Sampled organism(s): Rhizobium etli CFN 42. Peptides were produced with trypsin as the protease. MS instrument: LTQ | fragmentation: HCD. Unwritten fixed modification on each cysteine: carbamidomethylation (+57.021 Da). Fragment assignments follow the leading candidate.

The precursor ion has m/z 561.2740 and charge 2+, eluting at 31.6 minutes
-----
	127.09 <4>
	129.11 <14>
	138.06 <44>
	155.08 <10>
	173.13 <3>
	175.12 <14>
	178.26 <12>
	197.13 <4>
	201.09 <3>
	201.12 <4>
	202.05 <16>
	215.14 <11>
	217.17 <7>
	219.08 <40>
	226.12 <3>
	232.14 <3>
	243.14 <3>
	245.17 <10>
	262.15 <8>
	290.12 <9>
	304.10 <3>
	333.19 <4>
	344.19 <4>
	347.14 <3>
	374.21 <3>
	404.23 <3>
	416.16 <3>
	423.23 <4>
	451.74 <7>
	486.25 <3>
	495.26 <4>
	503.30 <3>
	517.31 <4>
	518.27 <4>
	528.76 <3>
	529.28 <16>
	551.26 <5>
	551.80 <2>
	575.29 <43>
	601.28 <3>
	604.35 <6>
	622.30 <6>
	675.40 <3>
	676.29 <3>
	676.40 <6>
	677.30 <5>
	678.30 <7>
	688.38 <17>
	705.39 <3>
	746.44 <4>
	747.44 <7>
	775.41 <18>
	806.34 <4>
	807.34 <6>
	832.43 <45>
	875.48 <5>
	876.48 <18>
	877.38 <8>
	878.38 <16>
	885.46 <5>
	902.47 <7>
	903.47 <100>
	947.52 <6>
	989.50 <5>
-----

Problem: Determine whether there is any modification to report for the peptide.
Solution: Yes, the peptide is modified: oxidation on M2.

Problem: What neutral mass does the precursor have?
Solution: The m/z less the proton mass (1.00728), all multiplied by 2, is 1120.533 Da.

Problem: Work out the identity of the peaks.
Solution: 175.12 -> y1 +R | 333.19 -> y3 +SA | 404.23 -> y4 +A | 518.27 -> y5 +N | 575.29 -> y6 +G | 688.38 -> y7 +I | 775.41 -> y8 +S | 832.43 -> y9 +G | 903.47 -> y10 +A | 219.08 -> b2 +AM[+15.9949] | 290.12 -> b3 +A | 347.14 -> b4 +G | 885.46 -> y10-H2O | 155.08 -> b2-CH4SO | 226.12 -> b3-CH4SO | 416.16 -> b5-H2O | 529.28 -> prec-CH4SO++ | 173.13 -> int. SI-CO | 201.12 -> int. SI

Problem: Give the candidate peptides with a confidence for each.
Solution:
1) AM[+15.9949]AGSIGNASAR 0.99

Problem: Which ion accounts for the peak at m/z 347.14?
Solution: m/z 347.14 is b4: the first 4 residues (AMAG), charge 1+.

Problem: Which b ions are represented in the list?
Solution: b2, b3 and b4.